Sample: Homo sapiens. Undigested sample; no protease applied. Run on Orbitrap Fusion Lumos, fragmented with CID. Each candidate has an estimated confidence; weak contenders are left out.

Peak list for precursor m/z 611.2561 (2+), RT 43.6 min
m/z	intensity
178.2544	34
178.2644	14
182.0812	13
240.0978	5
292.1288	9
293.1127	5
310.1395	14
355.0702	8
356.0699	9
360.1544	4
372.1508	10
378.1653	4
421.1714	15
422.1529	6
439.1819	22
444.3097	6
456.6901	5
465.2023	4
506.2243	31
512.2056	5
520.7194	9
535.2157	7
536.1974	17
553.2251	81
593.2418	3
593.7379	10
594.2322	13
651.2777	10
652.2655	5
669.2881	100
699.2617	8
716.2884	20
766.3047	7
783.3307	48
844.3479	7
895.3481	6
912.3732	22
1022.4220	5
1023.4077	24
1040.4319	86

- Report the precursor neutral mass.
  1220.498 Da [(m/z − 1.00728) × 2].

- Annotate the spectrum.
  182.0812 [y1 +Y]; 310.1395 [y2 +Q]; 439.1819 [y3 +E]; 553.2251 [y4 +N]; 716.2884 [y5 +Y]; 844.3479 [y6 +Q]; 378.1653 [b3 +FTE]; 506.2243 [b4 +Q]; 669.2881 [b5 +Y]; 783.3307 [b6 +N]; 912.3732 [b7 +E]; 1040.4319 [b8 +Q]; 292.1288 [y2-H2O]; 293.1127 [y2-NH3]; 421.1714 [y3-H2O]; 422.1529 [y3-NH3]; 535.2157 [y4-H2O]; 536.1974 [y4-NH3]; 699.2617 [y5-NH3]; 360.1544 [b3-H2O]; 651.2777 [b5-H2O]; 652.2655 [b5-NH3]; 766.3047 [b6-NH3]; 895.3481 [b7-NH3]; 1022.4220 [b8-H2O]; 1023.4077 [b8-NH3]; 372.1508 [internal NEQ]

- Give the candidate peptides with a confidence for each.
  FTEQYNEQY
Estimated confidence: firm, 99%

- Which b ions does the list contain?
  b3, b4, b5, b6, b7 and b8.